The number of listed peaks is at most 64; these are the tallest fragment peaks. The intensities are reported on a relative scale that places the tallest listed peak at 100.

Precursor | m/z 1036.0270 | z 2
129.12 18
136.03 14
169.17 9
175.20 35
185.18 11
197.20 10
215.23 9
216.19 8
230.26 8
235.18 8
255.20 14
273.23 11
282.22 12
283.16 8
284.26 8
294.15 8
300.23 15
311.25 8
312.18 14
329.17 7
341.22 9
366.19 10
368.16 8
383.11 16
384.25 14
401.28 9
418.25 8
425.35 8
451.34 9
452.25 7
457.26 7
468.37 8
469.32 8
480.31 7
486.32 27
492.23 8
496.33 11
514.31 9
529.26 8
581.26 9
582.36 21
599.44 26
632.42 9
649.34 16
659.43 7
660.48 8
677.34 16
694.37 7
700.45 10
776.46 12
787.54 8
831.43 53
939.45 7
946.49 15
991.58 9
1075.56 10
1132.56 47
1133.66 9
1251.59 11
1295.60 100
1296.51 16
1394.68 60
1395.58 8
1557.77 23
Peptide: KGNTLYVYGEDMTPTLLR
Confidence: very strong
Chemical formula: C92H147N23O29S; Precursor mass error: -3.0 ppm; Cleavages seen: 11 of 17; Measured neutral mass: 2070.039 Da; Order taken from the database: K1-N3, T4-L5, P14-L17
Explained peaks:
175.20	y1
599.44	y5
700.45	y6
831.43	y7
946.49	y8
1075.56	y9
1132.56	y10
1295.60	y11
1394.68	y12
1557.77	y13
300.23	b3
514.31	b5
677.34	b6
776.46	b7
939.45	b8
582.36	y5-NH3
529.26	y9-H2O^2
169.17	b2-NH3
282.22	b3-H2O
383.11	b4-H2O
496.33	b5-H2O
659.43	b6-H2O
486.32	a5
649.34	a6
401.28	y3 or b4
136.03	immonium Y
1133.66	y10 iso1
1296.51	y11 iso1
1395.58	y12 iso1

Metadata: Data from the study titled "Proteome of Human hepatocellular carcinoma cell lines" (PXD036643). In terms of species, the sample is from Homo sapiens. The sample: run type: fraction series; strain: HCCLM3; material: cultured cells; health: hepatocellular carcinoma; medium: DMEM with 10% fetal bovine serum; extract: whole-cell lysate tryptic peptides, high-pH reversed-phase fractionated; fraction: 5. Protease used: trypsin. Setup: Q Exactive HF, HCD. MS2 resolution: low (0.5 m/z tolerance).